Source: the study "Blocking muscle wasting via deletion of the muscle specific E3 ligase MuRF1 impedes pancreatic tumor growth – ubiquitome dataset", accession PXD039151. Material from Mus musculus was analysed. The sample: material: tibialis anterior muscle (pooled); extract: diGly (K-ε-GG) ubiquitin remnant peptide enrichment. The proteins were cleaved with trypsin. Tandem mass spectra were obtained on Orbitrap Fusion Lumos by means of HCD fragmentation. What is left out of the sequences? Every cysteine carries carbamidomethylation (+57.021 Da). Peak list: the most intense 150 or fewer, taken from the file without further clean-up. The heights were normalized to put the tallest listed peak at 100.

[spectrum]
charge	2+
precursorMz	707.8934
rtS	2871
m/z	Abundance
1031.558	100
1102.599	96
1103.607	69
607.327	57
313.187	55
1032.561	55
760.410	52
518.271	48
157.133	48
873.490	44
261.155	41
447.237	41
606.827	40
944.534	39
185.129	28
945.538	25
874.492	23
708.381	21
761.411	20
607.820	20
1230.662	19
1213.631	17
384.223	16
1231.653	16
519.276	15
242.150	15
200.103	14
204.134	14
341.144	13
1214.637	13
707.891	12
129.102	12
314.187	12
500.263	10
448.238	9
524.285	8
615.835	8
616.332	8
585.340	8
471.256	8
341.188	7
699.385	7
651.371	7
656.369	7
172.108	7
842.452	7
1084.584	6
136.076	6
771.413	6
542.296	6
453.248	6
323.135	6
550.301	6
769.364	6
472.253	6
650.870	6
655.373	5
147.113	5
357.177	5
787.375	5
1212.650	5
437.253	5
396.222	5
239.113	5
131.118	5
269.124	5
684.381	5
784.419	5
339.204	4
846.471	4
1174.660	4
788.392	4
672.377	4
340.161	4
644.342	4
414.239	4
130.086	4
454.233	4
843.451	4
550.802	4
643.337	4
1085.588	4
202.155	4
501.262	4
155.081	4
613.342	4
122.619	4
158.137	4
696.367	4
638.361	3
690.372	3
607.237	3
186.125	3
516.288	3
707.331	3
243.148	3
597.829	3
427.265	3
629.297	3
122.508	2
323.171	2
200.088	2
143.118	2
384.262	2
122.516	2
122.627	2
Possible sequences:
1. ALQASALK[GG]AWGGK [0.99]
Modified residues: a diglycine remnant of ubiquitin on K8
Formula: C63H103N19O18
Theoretical neutral mass: 1413.7728 Da
Error: -0.4 ppm
Matched intensity: 81%
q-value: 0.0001
Neutral mass: 1413.772 Da
Order not fixed by the main ion series: none
What each peak is:
| m/z | ion |
|---|---|
| 129.10 | y1-H2O |
| 130.09 | y1-NH3 |
| 147.11 | y1 |
| 157.13 | a2 |
| 158.14 | a2 M+1 |
| 172.11 | internal-QA-CO |
| 185.13 | b2 |
| 186.13 | y2-H2O |
| 200.10 | internal-QA |
| 204.13 | y2 |
| 242.15 | internal-LQ |
| 261.16 | y3 |
| 313.19 | b3 |
| 314.19 | b3 M+1 |
| 384.22 | b4 |
| 427.27 | internal-ALK[GG] |
| 437.25 | y7^2 |
| 447.24 | y4 |
| 448.24 | y4 M+1 |
| 453.25 | b5-H2O |
| 454.23 | b5-NH3 |
| 471.26 | b5 |
| 500.26 | internal-K[GG]AW |
| 501.26 | internal-K[GG]AW M+1 |
| 516.29 | y9^2 |
| 518.27 | y5 |
| 519.28 | y5 M+1 |
| 524.29 | b6-H2O |
| 542.30 | b6 |
| 606.83 | y11-H2O^2 |
| 607.33 | y11-NH3^2 |
| 613.34 | internal-LK[GG]AW |
| 615.84 | y11^2 |
| 616.33 | y11^2 M+1 |
| 655.37 | b7 |
| 672.38 | y12^2 |
| 699.39 | parent-NH3^2 |
| 707.89 | parent^2 |
| 760.41 | y6 |
| 761.41 | y6 M+1 |
| 873.49 | y7 |
| 874.49 | y7 M+1 |
| 944.53 | y8 |
| 945.54 | y8 M+1 |
| 1031.56 | y9 |
| 1032.56 | y9 M+1 |
| 1084.58 | y10-H2O |
| 1085.59 | y10-H2O M+1 |
| 1102.60 | y10 |
| 1103.61 | y10 M+1 |
| 1212.65 | y11-H2O |
| 1213.63 | y11-NH3 |
| 1214.64 | y11-NH3 M+1 |
| 1230.66 | y11 |